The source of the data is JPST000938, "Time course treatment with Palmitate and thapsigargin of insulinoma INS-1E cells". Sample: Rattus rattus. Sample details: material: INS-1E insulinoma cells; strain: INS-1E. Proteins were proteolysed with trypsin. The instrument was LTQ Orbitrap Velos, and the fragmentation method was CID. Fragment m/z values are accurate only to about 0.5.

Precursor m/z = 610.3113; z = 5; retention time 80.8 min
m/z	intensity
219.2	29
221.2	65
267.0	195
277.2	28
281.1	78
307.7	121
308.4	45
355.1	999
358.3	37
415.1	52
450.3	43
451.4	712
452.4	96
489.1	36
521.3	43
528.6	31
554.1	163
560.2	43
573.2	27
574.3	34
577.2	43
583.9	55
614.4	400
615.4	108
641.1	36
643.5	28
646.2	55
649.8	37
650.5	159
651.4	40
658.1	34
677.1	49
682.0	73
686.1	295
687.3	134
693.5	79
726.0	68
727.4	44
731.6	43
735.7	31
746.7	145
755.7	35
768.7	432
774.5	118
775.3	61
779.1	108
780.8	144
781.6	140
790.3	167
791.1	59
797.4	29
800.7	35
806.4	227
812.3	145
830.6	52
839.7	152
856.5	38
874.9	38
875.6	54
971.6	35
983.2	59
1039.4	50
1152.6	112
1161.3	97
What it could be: {"[+304.2054]-FDRFNAC[+57.0215]FESVATNIDEIYK[+304.2054]": "99%"}
Chemical formula: C123[13C]14H207N33[15N]2O41S; Mass error: -3.9 ppm; Intensity explained: 38%; Bond coverage: 10 of 19; Source protein: Structural maintenance of chromosomes protein 1A (Smc1a, Q9Z1M9); Measured neutral mass: 3046.520 Da
Explained peaks: {"y2++": 307.7, "y1": 451.4, "y2": 614.4, "y2 13C": 615.4, "y8++": 650.5, "b8++": 682.0, "y9++": 686.1, "y3": 727.4, "y10++": 735.7, "b9++": 746.7, "y11++": 779.1, "b10++": 790.3, "b11++": 839.7, "y4": 856.5, "b12++": 874.9, "y5": 971.6, "b17++": 1161.3}